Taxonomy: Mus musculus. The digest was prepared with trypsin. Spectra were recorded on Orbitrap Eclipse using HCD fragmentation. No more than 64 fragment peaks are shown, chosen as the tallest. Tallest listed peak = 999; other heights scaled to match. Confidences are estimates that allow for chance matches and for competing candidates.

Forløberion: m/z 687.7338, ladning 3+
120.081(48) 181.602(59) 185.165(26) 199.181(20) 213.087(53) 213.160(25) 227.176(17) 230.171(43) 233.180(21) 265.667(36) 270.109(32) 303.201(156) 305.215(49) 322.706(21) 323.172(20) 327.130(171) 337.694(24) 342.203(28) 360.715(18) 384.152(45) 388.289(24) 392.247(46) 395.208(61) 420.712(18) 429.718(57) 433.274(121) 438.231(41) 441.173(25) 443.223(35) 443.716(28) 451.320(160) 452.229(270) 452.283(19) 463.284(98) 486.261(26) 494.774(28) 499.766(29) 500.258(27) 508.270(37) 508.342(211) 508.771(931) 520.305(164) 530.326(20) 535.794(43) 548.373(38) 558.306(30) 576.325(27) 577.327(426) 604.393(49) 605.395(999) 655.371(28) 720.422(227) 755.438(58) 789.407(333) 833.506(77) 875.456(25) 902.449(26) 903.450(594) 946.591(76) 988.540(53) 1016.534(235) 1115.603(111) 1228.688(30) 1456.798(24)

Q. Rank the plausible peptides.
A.
  (tmtpro)-SAGGPDNLVLLDPGK(tmtpro) (confidence 99%)

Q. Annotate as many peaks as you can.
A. y1 at 451.320; y2 at 508.342; y3 at 605.395; y3++ at 303.201; y4 at 720.422; y4++ at 360.715; y5 at 833.506; y6 at 946.591; b1 at 392.247; b2 at 463.284; b3 at 520.305; b4 at 577.327; b6 at 789.407; b7 at 903.450; b8 at 1016.534; b9 at 1115.603; b10 at 1228.688; b12 at 1456.798; a7 at 875.456; a8 at 988.540; int. LV-CO at 185.165; int. LL-CO at 199.181; int. PD at 213.087; int. LV at 213.160; int. LL at 227.176; int. GPD at 270.109; int. PDN at 327.130; int. LLD at 342.203; int. GPDN at 384.152; tag ion at 305.215

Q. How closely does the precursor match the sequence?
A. The m/z calculates to 687.7327, so the error is +1.6 ppm.

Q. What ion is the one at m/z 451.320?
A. m/z 451.320 represents y1, namely the last residue (K), charge 1+.

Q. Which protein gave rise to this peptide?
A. Alpha-adducin (Add1, Q9QYC0), residues 334 to 348.

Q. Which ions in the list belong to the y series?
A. y1, y2, y3, y4, y5 and y6.